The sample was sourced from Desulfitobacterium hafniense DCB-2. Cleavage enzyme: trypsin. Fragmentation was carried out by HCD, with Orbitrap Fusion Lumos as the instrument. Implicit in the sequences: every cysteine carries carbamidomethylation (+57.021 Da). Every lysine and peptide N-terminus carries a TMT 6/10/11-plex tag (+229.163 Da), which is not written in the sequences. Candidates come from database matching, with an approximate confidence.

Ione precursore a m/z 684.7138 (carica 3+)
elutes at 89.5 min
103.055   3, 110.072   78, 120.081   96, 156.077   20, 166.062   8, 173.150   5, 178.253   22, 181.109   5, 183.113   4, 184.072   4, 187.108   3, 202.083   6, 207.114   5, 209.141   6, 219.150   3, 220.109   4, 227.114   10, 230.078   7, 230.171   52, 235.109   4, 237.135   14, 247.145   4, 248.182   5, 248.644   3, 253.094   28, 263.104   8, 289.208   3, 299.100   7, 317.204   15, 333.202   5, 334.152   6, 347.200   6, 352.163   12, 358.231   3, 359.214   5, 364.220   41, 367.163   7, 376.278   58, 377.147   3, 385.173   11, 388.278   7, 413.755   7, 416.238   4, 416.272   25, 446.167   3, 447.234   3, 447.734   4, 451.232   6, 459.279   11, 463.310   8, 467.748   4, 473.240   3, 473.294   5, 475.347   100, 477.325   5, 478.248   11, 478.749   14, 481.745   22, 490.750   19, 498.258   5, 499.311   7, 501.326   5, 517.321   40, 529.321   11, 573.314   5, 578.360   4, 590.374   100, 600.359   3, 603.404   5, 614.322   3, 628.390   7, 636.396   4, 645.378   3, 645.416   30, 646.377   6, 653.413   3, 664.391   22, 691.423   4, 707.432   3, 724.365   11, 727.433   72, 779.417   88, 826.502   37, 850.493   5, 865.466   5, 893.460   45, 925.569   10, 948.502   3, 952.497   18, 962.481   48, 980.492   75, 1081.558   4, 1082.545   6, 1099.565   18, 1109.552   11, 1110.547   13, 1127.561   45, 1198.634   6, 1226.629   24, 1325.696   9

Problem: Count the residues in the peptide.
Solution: Its length is 14 residues.

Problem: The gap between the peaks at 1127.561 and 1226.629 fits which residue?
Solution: The residue mass of valine (V) is 99.068, which matches the gap of 99.068.

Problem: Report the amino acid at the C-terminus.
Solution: That is lysine (K).

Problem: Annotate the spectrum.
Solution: H immonium 110.072, F immonium 120.081, int. NS-H2O 184.072, int. NS 202.083, int. SF-CO 207.114, int. VH-CO 209.141, int. FV-CO 219.150, int. DN 230.078, cleaved tag 230.171, int. SF 235.109, int. VH 237.135, int. FV 247.145, int. HD 253.094, int. FD 263.104, a1 289.208, b1 317.204, int. VHD 352.163, y4++ 364.220, y1 376.278, int. FDN 377.147, a2 388.278, y5++ 413.755, b2 416.272, int. VVHD 451.232, y2 475.347, b3-H2O 499.311, b3 517.321, y3 590.374, a4 636.396, b4-H2O 646.377, b4 664.391, y4 727.433, b5 779.417, y5 826.502, a6 865.466, b6 893.460, y6 925.569, a7 952.497, b7-H2O 962.481, b7 980.492, a8 1099.565, b8-H2O 1109.552, b8-H2O isotope 1110.547, b8 1127.561, a9 1198.634, b9 1226.629, b10 1325.696

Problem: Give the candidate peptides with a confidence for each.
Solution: SVTFDNSFVVHDVK
How sure: secure, 99%